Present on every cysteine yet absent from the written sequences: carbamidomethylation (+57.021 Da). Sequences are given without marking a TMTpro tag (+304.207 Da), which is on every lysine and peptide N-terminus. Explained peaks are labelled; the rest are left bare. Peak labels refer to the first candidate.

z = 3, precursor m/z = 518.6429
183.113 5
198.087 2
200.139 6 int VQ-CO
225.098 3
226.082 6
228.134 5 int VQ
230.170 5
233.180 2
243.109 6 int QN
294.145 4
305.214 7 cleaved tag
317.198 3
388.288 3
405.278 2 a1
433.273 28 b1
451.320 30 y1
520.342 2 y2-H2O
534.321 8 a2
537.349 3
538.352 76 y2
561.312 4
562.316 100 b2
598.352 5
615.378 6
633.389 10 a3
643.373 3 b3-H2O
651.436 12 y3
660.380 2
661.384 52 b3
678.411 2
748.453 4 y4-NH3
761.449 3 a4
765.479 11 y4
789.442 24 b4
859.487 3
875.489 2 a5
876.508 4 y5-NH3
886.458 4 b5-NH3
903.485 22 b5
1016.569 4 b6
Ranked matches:
* QEVQNLSK (prob. 99%)
Modified residues: only the fixed ones | Precursor error: -0.1 ppm | Backbone bonds with an ion: 7 of 7 | Organism: Rattus norvegicus | Precursor neutral mass: 1552.907 Da

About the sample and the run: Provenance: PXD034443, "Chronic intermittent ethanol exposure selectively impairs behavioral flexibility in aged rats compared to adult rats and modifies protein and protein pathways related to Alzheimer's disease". Sample from Rattus norvegicus. Recorded for this sample: material: hippocampus; time: young adult (8 weeks old at start); tmt mix: ethanol gavage and water gavage rats; fraction: 1. Protease used: trypsin. The instrument was Q Exactive HF.